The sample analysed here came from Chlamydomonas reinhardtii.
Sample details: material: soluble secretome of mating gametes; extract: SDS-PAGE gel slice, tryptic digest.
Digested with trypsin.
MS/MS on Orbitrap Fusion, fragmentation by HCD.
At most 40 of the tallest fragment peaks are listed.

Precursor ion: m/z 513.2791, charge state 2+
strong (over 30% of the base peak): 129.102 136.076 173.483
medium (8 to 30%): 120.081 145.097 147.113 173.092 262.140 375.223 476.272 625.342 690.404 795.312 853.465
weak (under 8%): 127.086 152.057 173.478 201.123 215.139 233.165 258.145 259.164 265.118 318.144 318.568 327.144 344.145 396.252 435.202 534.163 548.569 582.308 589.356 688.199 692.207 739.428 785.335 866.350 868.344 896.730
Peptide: ATYTLTLDK (prob. 0.99)
Molecular formula: C46H76N10O16 | Precursor mass error: -0.4 ppm | Backbone bonds with an ion: 7 of 8 | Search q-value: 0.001 | Specificity: one end was not made by the enzyme
Fragment annotation: {"y1-H2O": 129.102, "Imm-Y": 136.076, "a2": 145.097, "y1": 147.113, "b2": 173.092, "y2": 262.140, "b3-H2O": 318.144, "y3": 375.223, "y4": 476.272, "y5": 589.356, "y6": 690.404, "y7": 853.465}